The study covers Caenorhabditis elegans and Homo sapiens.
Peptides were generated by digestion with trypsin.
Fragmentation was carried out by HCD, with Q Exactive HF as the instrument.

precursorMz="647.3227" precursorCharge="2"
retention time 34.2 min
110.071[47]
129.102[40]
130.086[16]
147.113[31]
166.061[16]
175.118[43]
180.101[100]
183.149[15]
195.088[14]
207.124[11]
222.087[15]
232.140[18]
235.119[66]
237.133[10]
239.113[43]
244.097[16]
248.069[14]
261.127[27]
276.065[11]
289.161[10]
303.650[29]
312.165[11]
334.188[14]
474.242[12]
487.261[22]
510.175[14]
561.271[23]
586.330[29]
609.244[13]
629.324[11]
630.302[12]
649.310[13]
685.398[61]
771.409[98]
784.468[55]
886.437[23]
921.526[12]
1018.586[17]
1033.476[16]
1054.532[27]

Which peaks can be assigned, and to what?
y1+ +R at 175.118, y2+ +G at 232.140, y5+ +GTP at 487.261, y6+ +V at 586.330, y7+ +V at 685.398, y8+ +V at 784.468, y9+ +H at 921.526, y10+ +P at 1018.586, b2+ +N[+0.9840]C[+57.0215] at 276.065, b4+ +PH at 510.175, b5+ +V at 609.244, y3-NH3+ at 312.165, a2+ at 248.069, int(PHV) at 334.188, immonium H at 110.071

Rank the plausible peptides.
N[+0.9840]C[+57.0215]PHVVVGTPGR
Match probability: 99%

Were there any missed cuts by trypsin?
The peptide contains none.